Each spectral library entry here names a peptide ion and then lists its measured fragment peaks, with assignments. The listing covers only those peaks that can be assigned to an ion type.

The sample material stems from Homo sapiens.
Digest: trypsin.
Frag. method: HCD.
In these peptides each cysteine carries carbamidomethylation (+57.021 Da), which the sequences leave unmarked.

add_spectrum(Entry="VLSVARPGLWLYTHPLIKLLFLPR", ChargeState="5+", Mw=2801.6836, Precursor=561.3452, msms=[(110.072,0.179,"Imm-H"),(136.076,0.148,"Imm-Y"),(159.092,0.260,"Imm-W"),(185.165,1.000,"a2"),(211.143,0.113,"int PL"),(213.160,0.303,"b2"),(272.172,0.150,"y2"),(385.255,0.166,"y3"),(532.324,0.730,"y4"),(605.408,0.416,"y10^2"),(645.408,0.514,"y5"),(673.934,0.120,"y11^2"),(724.463,0.120,"y12^2"),(724.962,0.150,"y12^2 13C"),(758.492,0.253,"y6"),(802.152,0.228,"y20^3"),(805.991,0.355,"y13^2"),(806.495,0.438,"y13^2 13C"),(862.533,0.186,"y14^2"),(863.034,0.223,"y14^2 13C"),(864.185,0.103,"y22^3"),(886.588,0.162,"y7"),(1209.804,0.309,"y10")])
Est. probability: 99%

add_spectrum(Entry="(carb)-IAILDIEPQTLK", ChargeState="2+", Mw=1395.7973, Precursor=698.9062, msms=[(129.102,0.349,"a1"),(130.086,0.060,"y1-NH3"),(147.113,0.120,"y1"),(157.098,0.410,"b1"),(157.133,0.089,"int AI-CO"),(185.128,0.090,"int AI"),(199.180,0.062,"int IL-CO"),(201.124,0.279,"int LD-CO"),(226.119,0.152,"int PQ"),(227.176,0.050,"int IL"),(228.134,1.000,"b2"),(229.118,0.133,"int LD"),(260.197,0.066,"y2"),(309.156,0.102,"int PQT-H2O"),(313.225,0.151,"a3"),(327.167,0.136,"int PQT"),(341.219,0.327,"b3"),(342.202,0.093,"int ILD"),(358.160,0.042,"int DIE"),(361.246,0.137,"y3"),(413.241,0.069,"int AILD"),(440.251,0.077,"int PQTL"),(454.304,0.055,"b4"),(568.347,0.072,"y5-H2O"),(586.356,0.823,"y5"),(715.401,0.112,"y6"),(828.482,0.160,"y7"),(943.510,0.327,"y8"),(1056.595,0.290,"y9")])
Est. probability: 99%